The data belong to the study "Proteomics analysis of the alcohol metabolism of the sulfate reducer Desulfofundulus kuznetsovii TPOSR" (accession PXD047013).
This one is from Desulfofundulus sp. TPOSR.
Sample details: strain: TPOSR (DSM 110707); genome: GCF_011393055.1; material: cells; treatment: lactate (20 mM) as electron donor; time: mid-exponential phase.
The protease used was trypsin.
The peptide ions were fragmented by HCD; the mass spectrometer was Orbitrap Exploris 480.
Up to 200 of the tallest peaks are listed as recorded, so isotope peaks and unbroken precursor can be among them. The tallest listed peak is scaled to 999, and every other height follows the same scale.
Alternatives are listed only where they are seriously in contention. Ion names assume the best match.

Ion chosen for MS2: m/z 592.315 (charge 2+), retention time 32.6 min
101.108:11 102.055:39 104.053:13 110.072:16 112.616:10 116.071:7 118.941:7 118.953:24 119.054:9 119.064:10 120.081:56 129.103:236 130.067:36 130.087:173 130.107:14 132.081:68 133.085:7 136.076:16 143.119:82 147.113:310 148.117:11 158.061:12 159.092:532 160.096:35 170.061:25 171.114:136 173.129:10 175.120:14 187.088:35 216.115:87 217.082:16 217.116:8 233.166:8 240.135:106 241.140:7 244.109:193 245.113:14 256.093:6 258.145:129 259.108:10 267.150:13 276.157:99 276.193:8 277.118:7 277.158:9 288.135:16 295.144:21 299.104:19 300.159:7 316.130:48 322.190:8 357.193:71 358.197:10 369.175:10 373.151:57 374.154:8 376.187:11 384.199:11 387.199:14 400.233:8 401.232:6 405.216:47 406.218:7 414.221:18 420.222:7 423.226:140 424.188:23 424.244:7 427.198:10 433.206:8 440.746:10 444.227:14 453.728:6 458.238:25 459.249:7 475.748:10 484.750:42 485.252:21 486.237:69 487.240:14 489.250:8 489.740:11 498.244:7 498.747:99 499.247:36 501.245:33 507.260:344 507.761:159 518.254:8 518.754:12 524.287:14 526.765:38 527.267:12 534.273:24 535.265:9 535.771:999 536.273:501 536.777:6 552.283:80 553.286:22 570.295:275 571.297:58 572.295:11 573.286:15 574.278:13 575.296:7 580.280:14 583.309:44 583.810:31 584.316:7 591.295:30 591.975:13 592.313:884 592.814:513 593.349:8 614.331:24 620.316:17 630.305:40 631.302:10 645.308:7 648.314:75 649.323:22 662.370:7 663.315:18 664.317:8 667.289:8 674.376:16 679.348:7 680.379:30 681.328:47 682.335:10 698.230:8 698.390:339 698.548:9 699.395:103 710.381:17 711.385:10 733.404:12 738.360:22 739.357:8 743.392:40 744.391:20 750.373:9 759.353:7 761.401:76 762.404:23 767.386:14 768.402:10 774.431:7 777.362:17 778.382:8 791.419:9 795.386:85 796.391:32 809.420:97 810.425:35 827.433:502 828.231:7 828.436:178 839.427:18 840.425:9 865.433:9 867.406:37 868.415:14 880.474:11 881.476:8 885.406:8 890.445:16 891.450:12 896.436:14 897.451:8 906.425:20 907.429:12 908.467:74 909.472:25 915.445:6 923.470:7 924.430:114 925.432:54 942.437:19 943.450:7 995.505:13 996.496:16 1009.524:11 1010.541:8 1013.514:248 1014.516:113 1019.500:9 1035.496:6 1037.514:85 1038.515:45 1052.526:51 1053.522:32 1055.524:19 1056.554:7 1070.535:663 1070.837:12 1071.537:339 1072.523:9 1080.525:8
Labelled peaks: 101.108 imm K, 102.055 imm E, 120.081 imm F, 129.103 y1-H2O, 130.087 y1-NH3, 130.107 y1-H2O isotope, 143.119 a2, 147.113 y1, 148.117 y1 isotope, 159.092 imm W, 160.096 imm W isotope, 171.114 b2, 216.115 internal GW-CO, 217.116 internal GW-CO isotope, 244.109 internal GW, 245.113 internal GW isotope, 258.145 y2-H2O, 259.108 internal FE-H2O, 267.150 internal FF-CO, 276.157 y2, 277.118 internal FE, 277.158 y2 isotope, 288.135 internal WE-CO, 295.144 internal FF, 316.130 internal WE, 357.193 b3, 358.197 b3 isotope, 373.151 internal GWE, 374.154 internal GWE isotope, 405.216 y3-H2O, 406.218 y3-H2O isotope, 414.221 y6++, 423.226 y3, 424.188 internal FFE, 444.227 internal WEK, 458.238 a4, 486.237 b4, 487.240 b4 isotope, 498.747 y7-NH3++, 499.247 y7-NH3++ isotope, 501.245 internal GWEK, 507.260 y7++, 507.761 y7++ isotope, 526.765 y8-H2O++, 527.267 y8-H2O++ isotope, 535.771 y8++, 536.273 y8++ isotope, 536.777 y8++ 2nd isotope, 552.283 y4-H2O, 553.286 y4-H2O isotope, 570.295 y4, 571.297 y4 isotope, 572.295 y4 2nd isotope, 583.309 precursor-H2O++, 583.810 precursor-H2O++ isotope, 584.316 precursor-H2O++ 2nd isotope, 591.295 internal WEKF, 592.313 precursor++, 592.814 precursor++ isotope, 614.331 b5, 680.379 y5-H2O, 698.390 y5, 699.395 y5 isotope, 733.404 a6, 743.392 b6-H2O, 744.391 b6-H2O isotope, 761.401 b6, 762.404 b6 isotope, 809.420 y6-H2O, 810.425 y6-H2O isotope, 827.433 y6, 828.436 y6 isotope, 880.474 a7, 881.476 a7 isotope, 908.467 b7, 909.472 b7 isotope, 995.505 y7-H2O, 1009.524 a8, 1013.514 y7, 1014.516 y7 isotope, 1019.500 b8-H2O, 1037.514 b8, 1038.515 b8 isotope, 1052.526 y8-H2O, 1053.522 y8-H2O isotope, 1070.535 y8, 1071.537 y8 isotope
Call: IGWEKFFEK (high)
PTMs: none | Theoretical neutral mass: 1182.6073 Da | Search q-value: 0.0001 | Measured neutral mass: 1182.615 Da | Stretches of unproven order: none